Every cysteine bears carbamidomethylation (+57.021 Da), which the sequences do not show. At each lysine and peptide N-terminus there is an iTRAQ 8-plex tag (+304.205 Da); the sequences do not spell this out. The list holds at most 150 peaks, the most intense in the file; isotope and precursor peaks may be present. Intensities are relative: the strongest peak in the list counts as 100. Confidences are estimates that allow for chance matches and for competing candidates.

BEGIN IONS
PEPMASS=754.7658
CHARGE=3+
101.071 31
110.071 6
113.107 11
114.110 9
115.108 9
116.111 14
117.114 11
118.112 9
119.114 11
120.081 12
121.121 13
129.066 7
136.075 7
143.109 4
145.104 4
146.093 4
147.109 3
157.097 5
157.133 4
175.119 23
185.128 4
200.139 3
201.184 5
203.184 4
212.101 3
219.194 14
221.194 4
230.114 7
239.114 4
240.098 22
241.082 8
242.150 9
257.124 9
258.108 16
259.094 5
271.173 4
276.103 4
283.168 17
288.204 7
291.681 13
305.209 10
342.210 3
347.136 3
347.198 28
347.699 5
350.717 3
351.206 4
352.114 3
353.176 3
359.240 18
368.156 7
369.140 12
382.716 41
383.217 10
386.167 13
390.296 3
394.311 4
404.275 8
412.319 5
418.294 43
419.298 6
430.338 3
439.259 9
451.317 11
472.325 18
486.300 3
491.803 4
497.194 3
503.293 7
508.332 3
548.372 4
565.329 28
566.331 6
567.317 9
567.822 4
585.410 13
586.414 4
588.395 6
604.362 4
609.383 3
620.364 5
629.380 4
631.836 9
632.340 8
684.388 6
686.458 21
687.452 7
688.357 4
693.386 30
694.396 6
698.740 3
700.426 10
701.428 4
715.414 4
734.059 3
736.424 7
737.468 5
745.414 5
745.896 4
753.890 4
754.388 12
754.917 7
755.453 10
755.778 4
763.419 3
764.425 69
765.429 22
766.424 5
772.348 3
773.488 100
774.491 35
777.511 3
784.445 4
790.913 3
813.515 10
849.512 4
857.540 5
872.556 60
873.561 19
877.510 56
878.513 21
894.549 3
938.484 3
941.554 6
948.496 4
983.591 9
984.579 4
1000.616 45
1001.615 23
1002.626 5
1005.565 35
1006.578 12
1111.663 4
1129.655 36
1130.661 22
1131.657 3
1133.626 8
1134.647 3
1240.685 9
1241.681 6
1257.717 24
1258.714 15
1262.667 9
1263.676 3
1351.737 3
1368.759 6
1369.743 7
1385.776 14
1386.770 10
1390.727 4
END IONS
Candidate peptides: {"IM(+15.99)QALQQEQVSTLLALR": "confident"}
Precursor error: +1.6 ppm; Bonds covered: 16 of 16; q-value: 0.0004; Protein match: Uncharacterized protein (PHATR_46709, B5Y3J3); Observed mass: 2261.276 Da
Annotated peaks: 175.12 is y1 +R | 288.20 is y2 +L | 359.24 is y3 +A | 472.33 is y4 +L | 585.41 is y5 +L | 686.46 is y6 +T | 773.49 is y7 +S | 872.56 is y8 +V | 1000.62 is y9 +Q | 1129.66 is y10 +E | 1257.72 is y11 +Q | 1385.78 is y12 +Q | 418.29 is b1 +I | 565.33 is b2 +M(+15.99) | 693.39 is b3 +Q | 764.43 is b4 +A | 877.51 is b5 +L | 1005.57 is b6 +Q | 1133.63 is b7 +Q | 1262.67 is b8 +E | 1390.73 is b9 +Q | 271.17 is y2-NH3 | 342.21 is y3-NH3 | 983.59 is y9-NH3 | 491.80 is y9-H2O²⁺ | 1240.69 is y11-NH3 | 620.36 is y11-H2O²⁺ | 1368.76 is y12-NH3 | 684.39 is y12-H2O²⁺ | 700.43 is b4-CH4SO | 813.52 is b5-CH4SO | 390.30 is a1 | 849.51 is a5 | 157.13 is int(AL-CO) | 185.13 is int(AL) | 230.11 is int(QE-CO) | 240.10 is int(QE-H2O) | 242.15 is int(LQ) | 257.12 is int(QQ) | 258.11 is int(QE) | 276.10 is int(M(+15.99)Q) | 347.14 is int(M(+15.99)QA) | 368.16 is int(QQE-H2O) | 386.17 is int(QQE) | 101.07 is immonium Q | 113.11 is tag reporter | 114.11 is tag reporter | 115.11 is tag reporter | 116.11 is tag reporter | 117.11 is tag reporter | 118.11 is tag reporter | 119.11 is tag reporter | 121.12 is tag reporter | 419.30 is b1 13C | 566.33 is b2 13C | 586.41 is y5 13C | 701.43 is b4-CH4SO 13C | 765.43 is b4 13C | 774.49 is y7 13C | 873.56 is y8 13C | 878.51 is b5 13C | 1001.62 is y9 13C | 1002.63 is y9 13C2 | 1130.66 is y10 13C | 1131.66 is y10 13C2 | 1241.68 is y11-NH3 13C | 1258.71 is y11 13C | 1263.68 is b8 13C | 1386.77 is y12 13C

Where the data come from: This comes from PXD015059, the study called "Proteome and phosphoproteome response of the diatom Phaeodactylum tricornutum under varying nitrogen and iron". The biological material was derived from Phaeodactylum tricornutum. Sample details: material: cells. The proteins were cleaved with trypsin. What were the spectra measured on? LTQ Orbitrap Velos.